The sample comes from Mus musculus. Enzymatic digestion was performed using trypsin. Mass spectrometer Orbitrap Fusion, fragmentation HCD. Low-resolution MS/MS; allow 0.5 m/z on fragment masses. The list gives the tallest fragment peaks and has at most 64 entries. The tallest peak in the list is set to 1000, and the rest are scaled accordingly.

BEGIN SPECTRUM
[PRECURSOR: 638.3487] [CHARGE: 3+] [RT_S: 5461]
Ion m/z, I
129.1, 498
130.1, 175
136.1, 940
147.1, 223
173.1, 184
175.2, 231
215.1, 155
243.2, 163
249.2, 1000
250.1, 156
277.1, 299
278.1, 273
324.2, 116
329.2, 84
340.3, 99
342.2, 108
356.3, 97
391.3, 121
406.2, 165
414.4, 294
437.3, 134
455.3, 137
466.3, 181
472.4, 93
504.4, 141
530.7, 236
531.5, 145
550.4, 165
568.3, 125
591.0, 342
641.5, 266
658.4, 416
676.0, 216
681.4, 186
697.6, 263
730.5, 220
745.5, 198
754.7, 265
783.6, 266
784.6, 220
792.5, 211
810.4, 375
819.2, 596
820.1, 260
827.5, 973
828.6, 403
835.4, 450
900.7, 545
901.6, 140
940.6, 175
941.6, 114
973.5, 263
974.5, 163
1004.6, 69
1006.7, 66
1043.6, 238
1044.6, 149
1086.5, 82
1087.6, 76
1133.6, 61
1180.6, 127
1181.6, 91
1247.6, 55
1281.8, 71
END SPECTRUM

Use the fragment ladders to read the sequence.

The precursor, m/z 638.3487 with charge state 3+, has neutral mass 1912.024 Da.

Starting from water plus a proton (19.018), the y series reads from the C-terminus:
y1 147.1: +128.1 = K/Q
y2 278.1: +131.0 = M
y3 391.3: +113.2 = L/I
y4 504.4: +113.1 = L/I
y6 730.5: +226.1 = a gap that could be E + P, or L/I + L/I
y7 827.5: +97.0 = P
y8 940.6: +113.1 = L/I
y9 1043.6: +103.0 = C
y10 1180.6: +137.0 = H
y11 1281.8: +101.2 = T
From the last y ion to the intact peptide (MH+): 631.2 = a stretch that the mass alone does not identify

b ions: N-terminus first, starting mass one proton (1.007):
b2 277.1: +276.1 = a gap that could be E + F, or E + M(+15.99), or L/I + Y
b3 406.2: +129.1 = E
b(n) 973.5: +567.3 = a stretch that the mass alone does not identify
b(n) 1086.5: +113.0 = L/I

Joining the ladders at b 406.2 and y 1281.8: 226.0 = a gap that could be E + P, or L/I + L/I

Combined: [276.1]E[226.0]THCLP[226.1]LLM(K/Q). These steps give only the mass of each gap. Leu and Ile weigh the same, so both are written L.

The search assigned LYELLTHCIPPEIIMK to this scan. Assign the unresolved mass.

Gap 276.1 -> LY (276.147)
Gap 226.0 -> LL (226.168)
Gap 226.1 -> PE (226.095)
The whole peptide comes to 1912.020 Da, against 1912.024 measured.

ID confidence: 99%
Assigned peaks: 129.1 y1-H2O+, 136.1 immonium Y, 147.1 y1+, 249.2 a2+, 277.1 b2+, 278.1 y2+, 391.3 y3+, 406.2 b3+, 414.4 y7++, 504.4 y4+, 591.0 y10++, 641.5 y11++, 730.5 y6+, 745.5 y13-H2O++, 754.7 y13++, 819.2 y14++, 827.5 y7+, 828.6 y7+ M+1, 900.7 y15++, 940.6 y8+, 941.6 y8+ M+1, 973.5 b8+, 974.5 b8+ M+1, 1043.6 y9+, 1044.6 y9+ M+1, 1086.5 b9+, 1180.6 y10+, 1181.6 y10+ M+1, 1281.8 y11+